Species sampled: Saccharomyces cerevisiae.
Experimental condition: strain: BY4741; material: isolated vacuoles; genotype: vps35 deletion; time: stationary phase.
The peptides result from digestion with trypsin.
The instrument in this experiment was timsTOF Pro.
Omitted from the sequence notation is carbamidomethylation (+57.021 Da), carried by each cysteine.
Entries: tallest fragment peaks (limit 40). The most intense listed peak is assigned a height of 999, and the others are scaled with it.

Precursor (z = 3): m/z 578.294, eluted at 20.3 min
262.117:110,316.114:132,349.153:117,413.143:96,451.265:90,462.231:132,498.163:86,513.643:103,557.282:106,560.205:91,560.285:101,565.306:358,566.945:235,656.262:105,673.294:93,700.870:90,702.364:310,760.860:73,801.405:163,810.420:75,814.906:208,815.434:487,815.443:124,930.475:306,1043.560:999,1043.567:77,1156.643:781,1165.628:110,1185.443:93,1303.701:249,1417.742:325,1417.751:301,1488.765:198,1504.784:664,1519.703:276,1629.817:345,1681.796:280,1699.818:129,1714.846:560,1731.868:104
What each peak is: 262.117 int. NF; 413.143 b4-NH3; 451.265 y3; 462.231 int. SNFI; 560.205 b5-NH3; 565.306 y4; 673.294 b6-NH3; 700.870 y11-NH3++; 702.364 y5; 801.405 y13-NH3++; 815.443 y6; 930.475 y7; 1043.560 y8; 1156.643 y9; 1303.701 y10; 1417.751 y11; 1504.784 y12
Call: NNSNFILDLHNIYR (prob. 0.99)
Mods: none
Theoretical neutral mass: 1731.8693 Da
Bonds covered: 10 of 13
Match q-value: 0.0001
Source protein: 3-hydroxy-3-methylglutaryl-coenzyme A reductase 2 (HMG2, P12684)
Position in protein: 158-171
Residues the ladder does not order: I12-R14